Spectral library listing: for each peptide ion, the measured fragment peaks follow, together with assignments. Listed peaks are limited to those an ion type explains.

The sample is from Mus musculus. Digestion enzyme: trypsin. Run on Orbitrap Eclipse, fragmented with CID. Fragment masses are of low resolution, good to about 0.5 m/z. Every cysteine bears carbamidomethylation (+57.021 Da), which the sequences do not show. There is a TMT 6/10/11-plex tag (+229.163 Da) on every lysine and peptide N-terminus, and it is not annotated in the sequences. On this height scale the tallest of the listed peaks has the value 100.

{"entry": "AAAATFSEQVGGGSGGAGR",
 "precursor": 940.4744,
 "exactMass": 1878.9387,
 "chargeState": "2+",
 "Mz": [273.16, 301.21, 344.38, 372.21, 415.23, 417.22, 443.34, 444.28, 486.28, 514.30, 544.30, 561.29, 587.41, 597.36, 601.20, 615.34, 618.30, 658.20, 675.36, 734.41, 744.29, 762.47, 774.30, 831.56, 849.49, 885.46, 902.45, 931.46, 960.38, 978.47, 1031.54, 1106.44, 1107.39, 1118.45, 1205.65, 1262.62, 1265.63, 1319.63, 1366.62, 1376.60, 1437.64, 1438.82, 1463.64, 1508.76, 1579.81],
 "I": [9, 31, 13, 54, 9, 10, 58, 6, 13, 65, 6, 10, 10, 19, 7, 57, 25, 14, 90, 9, 33, 56, 37, 11, 45, 17, 63, 74, 19, 52, 38, 60, 8, 94, 86, 27, 99, 16, 100, 11, 86, 7, 11, 73, 81],
 "ann": ["a1", "b1", "a2", "b2", "a3", "y5", "b3", "b3 iso1", "a4 or y6-H2O", "b4", "y7-NH3", "y7", "a5", "b5-H2O", "y8-NH3", "b5", "y8", "y9-NH3", "y9", "a6", "b6-H2O", "b6", "y10", "b7-H2O", "b7", "y11-NH3", "y11", "parent-H2O++", "b8-H2O", "b8", "y12", "b9", "b9 iso1", "y13", "b10", "b11", "y14", "b12", "y15", "b13", "y16", "y16 iso1", "b14", "y17", "y18"]}
How sure: 0.99

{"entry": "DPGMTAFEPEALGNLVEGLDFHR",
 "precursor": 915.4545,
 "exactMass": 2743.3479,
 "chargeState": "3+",
 "Mz": [459.21, 574.21, 630.26, 688.20, 713.28, 721.20, 731.17, 744.43, 745.54, 802.37, 803.24, 830.57, 834.11, 873.33, 874.35, 887.10, 949.39, 950.35, 972.59, 1078.38, 1079.47, 1085.49, 1086.43, 1199.44, 1200.76, 1256.61, 1257.58, 1285.97, 1369.53, 1375.54, 1488.57, 1666.66],
 "I": [12, 11, 9, 17, 5, 5, 10, 38, 7, 44, 8, 7, 43, 34, 10, 84, 22, 5, 41, 100, 24, 9, 8, 9, 19, 29, 11, 9, 7, 11, 8, 7],
 "ann": ["y3", "y4", "b4", "b11++", "b5-H2O", "y13++", "b5", "y6", "y6 iso1", "b6", "b6 iso1", "b14++", "y15++", "y7", "y7 iso1", "b15++", "b7", "b7 iso1", "y8", "b8", "b8 iso1", "y9", "y9 iso1", "y10", "y22++", "y11", "y11 iso1", "b22++", "y12", "b11", "b12", "y15"]}
How sure: 0.99